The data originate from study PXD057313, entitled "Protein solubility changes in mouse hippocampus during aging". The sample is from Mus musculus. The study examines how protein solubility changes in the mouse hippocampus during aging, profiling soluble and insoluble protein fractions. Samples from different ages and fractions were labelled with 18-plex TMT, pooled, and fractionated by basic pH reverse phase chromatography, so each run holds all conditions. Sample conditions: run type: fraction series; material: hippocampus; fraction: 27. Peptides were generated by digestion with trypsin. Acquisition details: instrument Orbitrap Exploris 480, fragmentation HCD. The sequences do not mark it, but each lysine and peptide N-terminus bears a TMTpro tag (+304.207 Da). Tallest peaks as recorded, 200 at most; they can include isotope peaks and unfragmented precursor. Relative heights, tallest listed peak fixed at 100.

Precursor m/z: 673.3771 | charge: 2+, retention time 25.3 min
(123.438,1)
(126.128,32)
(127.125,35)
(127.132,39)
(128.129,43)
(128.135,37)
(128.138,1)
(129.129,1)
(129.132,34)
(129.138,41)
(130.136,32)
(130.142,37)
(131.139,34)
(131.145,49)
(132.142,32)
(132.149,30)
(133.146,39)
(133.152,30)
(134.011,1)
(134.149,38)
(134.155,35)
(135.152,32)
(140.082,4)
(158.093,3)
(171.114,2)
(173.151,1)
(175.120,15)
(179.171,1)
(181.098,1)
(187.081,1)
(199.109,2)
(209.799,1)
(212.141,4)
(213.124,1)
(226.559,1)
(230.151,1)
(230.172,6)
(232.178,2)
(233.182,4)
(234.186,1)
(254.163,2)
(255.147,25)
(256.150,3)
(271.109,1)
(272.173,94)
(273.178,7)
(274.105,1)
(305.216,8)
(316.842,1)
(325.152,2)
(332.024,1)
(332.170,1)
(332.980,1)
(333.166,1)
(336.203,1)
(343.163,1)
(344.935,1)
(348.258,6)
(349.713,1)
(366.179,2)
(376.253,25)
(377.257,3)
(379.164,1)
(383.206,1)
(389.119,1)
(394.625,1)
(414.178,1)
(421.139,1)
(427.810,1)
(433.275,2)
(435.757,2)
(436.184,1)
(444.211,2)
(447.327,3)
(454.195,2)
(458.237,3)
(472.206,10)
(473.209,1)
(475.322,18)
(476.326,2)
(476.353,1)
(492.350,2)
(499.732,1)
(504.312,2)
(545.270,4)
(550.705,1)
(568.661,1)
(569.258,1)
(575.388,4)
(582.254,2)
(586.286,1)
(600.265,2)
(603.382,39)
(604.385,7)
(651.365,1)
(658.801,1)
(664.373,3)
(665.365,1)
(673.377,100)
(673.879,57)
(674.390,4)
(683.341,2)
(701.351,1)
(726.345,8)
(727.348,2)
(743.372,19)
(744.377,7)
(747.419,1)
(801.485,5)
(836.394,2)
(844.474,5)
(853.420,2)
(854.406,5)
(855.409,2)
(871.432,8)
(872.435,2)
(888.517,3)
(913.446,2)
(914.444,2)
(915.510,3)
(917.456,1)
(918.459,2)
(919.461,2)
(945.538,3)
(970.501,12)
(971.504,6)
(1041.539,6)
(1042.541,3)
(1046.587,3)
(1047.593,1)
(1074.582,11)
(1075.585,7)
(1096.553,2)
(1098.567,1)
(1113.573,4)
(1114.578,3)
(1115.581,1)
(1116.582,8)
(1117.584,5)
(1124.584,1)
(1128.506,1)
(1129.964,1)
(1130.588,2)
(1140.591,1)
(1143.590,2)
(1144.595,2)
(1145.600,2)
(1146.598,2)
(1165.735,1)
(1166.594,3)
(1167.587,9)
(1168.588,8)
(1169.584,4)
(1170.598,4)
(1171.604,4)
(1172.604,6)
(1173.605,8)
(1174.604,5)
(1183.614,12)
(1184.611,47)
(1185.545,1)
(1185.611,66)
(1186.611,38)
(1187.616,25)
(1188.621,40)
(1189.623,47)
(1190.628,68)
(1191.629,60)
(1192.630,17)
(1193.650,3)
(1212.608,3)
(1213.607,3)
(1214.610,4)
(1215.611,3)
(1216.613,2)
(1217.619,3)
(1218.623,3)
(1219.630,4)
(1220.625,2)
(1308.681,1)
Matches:
1. AVQPTSGEPR	almost certain, 99%
PTMs: only the fixed ones; Chemical formula: C51[13C]7H97N15[15N]2O19; Monoisotopic mass: 1344.7322 Da; Precursor error: +5.5 ppm; Share of listed intensity explained: 65%; Bonds covered: 8 of 9; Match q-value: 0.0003; Protein match: Talin-2 (Tln2, Q71LX4); Organism: Mus musculus
Ions assigned: y1 = 175.12, y2 = 272.17, y4 = 458.24, y5 = 545.27, y7 = 743.37, y8 = 871.43, y9 = 970.50, b1 = 376.25, b2 = 475.32, b3 = 603.38, b5 = 801.49, b6 = 888.52, b7 = 945.54, b8 = 1074.58, y1-NH3 = 158.09, y2-H2O = 254.16, y2-NH3 = 255.15, y3-H2O = 383.21, y7-NH3 = 726.35, y8-H2O = 853.42, y8-NH3 = 854.41, a1 = 348.26, a2 = 447.33, a3 = 575.39, a8 = 1046.59, precursor-H2O^2 = 664.37, precursor^2 = 673.38, internal PT-CO = 171.11, internal PT-H2O = 181.10, internal PT = 199.11, internal SGE = 274.11, internal PTSG = 343.16, internal PTSGE = 472.21, internal PTSGEP = 569.26, intact tag = 305.22, reporter ion = 126.13, reporter ion = 127.13, reporter ion = 127.13, reporter ion = 128.13, reporter ion = 128.14, reporter ion = 128.14, reporter ion = 129.13, reporter ion = 129.13, reporter ion = 129.14, reporter ion = 130.14, reporter ion = 130.14, reporter ion = 131.14, reporter ion = 131.15, reporter ion = 132.14, reporter ion = 132.15, reporter ion = 133.15, reporter ion = 133.15, reporter ion = 134.15, reporter ion = 134.16, reporter ion = 135.15, y2-NH3 isotope = 256.15, y2 isotope = 273.18, b1 isotope = 377.26, internal PTSGE isotope = 473.21, b2 isotope = 476.33, b3 isotope = 604.39, precursor^2 isotope = 673.88, y7-NH3 isotope = 727.35, y7 isotope = 744.38, y8-NH3 isotope = 855.41, y8 isotope = 872.44, y9 isotope = 971.50, a8 isotope = 1047.59, b8 isotope = 1075.59